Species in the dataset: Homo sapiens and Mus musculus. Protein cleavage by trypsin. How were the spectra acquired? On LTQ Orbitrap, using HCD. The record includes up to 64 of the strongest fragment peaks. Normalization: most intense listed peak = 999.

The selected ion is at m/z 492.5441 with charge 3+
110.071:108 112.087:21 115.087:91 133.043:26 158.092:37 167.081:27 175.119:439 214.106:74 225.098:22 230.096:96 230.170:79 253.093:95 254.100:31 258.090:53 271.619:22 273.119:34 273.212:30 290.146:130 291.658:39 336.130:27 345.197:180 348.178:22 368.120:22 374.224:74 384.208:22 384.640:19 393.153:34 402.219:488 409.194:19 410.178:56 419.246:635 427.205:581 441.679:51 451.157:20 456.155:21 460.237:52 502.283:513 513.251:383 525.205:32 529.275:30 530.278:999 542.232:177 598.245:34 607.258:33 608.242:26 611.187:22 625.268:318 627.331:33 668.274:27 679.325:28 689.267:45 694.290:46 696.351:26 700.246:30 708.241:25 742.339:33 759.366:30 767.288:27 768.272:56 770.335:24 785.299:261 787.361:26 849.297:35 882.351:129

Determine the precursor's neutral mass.
Mass (neutral) 1474.610 Da, computed as (m/z − 1.00728) × 3.

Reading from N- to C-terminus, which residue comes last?
R (arginine).

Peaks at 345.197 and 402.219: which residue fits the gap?
A gap of 57.022 fits glycine (G), residue mass 57.021.

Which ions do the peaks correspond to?
Imm-H (110.071), Imm-R-NH3 (112.087), Imm-C(cam) (133.043), y1-NH3 (158.092), y1 (175.119), y3^2 (214.106), internal DH-CO (225.098), internal PC(cam)-CO (230.096), whole tag (230.170), internal DH (253.093), internal PC(cam) (258.090), y4^2 (271.619), y2-NH3 (273.119), y2 (290.146), y5-H2O^2 (336.130), b1 (345.197), internal DHD (368.120), a2 (374.224), b2-H2O (384.208), b2 (402.219), y3-H2O (409.194), y3-NH3 (410.178), y3 (427.205), a3 (502.283), b3-NH3 (513.251), y4-NH3 (525.205), b3 (530.278), y4 (542.232), y5-CH4SO (625.268), b4 (627.331), y5 (689.267), a5 (759.366), b5-NH3 (770.335), y6-CH4SO (785.299), b5 (787.361), y6 (849.297), y7-CH4SO (882.351)

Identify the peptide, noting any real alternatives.
(tmt)-DGQPC(cam)M(ox)DHDR
Probability: 0.99

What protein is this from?
Leucine--tRNA ligase, cytoplasmic (LARS1, Q9P2J5, Homo sapiens), residues 244 to 253; number of other genes with the same peptide: 1.

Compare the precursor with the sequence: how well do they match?
Calculated m/z 492.5450 implies an error of -1.8 ppm.

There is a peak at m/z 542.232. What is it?
Peak at m/z 542.232, assigned y4: the last 4 residues (DHDR), charge 1+.

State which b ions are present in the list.
b1, b2, b3, b4 and b5.